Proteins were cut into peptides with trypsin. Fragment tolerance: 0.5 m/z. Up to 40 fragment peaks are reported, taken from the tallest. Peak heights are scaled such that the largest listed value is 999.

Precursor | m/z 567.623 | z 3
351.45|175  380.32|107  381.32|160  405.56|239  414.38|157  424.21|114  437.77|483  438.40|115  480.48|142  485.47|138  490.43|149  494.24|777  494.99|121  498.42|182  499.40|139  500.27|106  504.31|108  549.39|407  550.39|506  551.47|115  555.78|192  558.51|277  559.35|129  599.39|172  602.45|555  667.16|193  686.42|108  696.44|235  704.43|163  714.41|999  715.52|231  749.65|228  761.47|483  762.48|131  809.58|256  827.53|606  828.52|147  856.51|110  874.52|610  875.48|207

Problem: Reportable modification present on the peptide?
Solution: Yes. Reportable: oxidation on M2.

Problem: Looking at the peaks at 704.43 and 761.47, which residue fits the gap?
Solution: The residue mass of glycine (G) is 57.02, which matches the gap of 57.04.

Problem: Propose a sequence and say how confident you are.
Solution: AM[Oxidation]GLDSIGILDTFFGK (confidence 99%)

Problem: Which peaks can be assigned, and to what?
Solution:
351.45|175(?)  380.32|107(?)  381.32|160(b8++)  405.56|239(?)  414.38|157(y7++)  424.21|114(?)  437.77|483(b9++)  438.40|115(?)  480.48|142(?)  485.47|138(b10-H2O++)  490.43|149(?)  494.24|777(b10++)  494.99|121(?)  498.42|182(y4+)  499.40|139(?)  500.27|106(?)  504.31|108(b5+)  549.39|407(?)  550.39|506(?)  551.47|115(?)  555.78|192(?)  558.51|277(?)  559.35|129(?)  599.39|172(y5+)  602.45|555(b12++)  667.16|193(?)  686.42|108(b7-H2O+)  696.44|235(y6-H2O+)  704.43|163(b7+)  714.41|999(y6+)  715.52|231(y6+ isotope)  749.65|228(b14++)  761.47|483(b8+)  762.48|131(b8+ isotope)  809.58|256(?)  827.53|606(y7+)  828.52|147(y7+ isotope)  856.51|110(b9-H2O+)  874.52|610(b9+)  875.48|207(b9+ isotope)

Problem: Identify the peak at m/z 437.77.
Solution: It is b9++ at m/z 437.77: the first 9 residues (AMGLDSIGI), charge 2+.

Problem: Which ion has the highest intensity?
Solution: Identity of m/z 714.41: y6+ - the last 6 residues (DTFFGK), charge 1+.

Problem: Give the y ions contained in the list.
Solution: y4, y5, y6 and y7.

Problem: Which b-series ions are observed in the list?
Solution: b5, b7, b8, b9, b10, b12 and b14.